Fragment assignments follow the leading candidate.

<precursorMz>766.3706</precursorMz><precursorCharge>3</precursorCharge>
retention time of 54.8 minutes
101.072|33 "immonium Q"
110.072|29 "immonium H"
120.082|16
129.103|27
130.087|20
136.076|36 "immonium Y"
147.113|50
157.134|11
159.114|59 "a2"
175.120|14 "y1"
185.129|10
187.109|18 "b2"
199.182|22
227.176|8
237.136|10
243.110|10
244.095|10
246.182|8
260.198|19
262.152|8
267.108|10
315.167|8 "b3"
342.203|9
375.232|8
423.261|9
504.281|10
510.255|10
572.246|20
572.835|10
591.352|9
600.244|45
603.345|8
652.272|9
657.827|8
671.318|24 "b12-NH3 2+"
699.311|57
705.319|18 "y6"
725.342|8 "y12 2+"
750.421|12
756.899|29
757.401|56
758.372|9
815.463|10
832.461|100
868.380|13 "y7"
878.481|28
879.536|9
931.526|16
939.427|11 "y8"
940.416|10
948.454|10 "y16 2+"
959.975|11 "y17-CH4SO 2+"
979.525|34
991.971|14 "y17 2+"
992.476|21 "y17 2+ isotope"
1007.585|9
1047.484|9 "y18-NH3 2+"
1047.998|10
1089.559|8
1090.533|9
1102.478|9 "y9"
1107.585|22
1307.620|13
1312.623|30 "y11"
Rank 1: SVQSSLVM[+15.9949]HPIYAYGSEEQR
Match probability: 0.99
Other contenders: nothing close
PTMs: oxidation on M8 | Calculated mass: 2296.0794 Da | Error: +4.6 ppm | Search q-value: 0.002

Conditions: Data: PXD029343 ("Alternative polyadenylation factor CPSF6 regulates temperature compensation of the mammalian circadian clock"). The sample comes from Homo sapiens. Conditions of this sample: strain: U-2 OS; material: cells. The protease here was trypsin. Instrument: Q Exactive HF, HCD.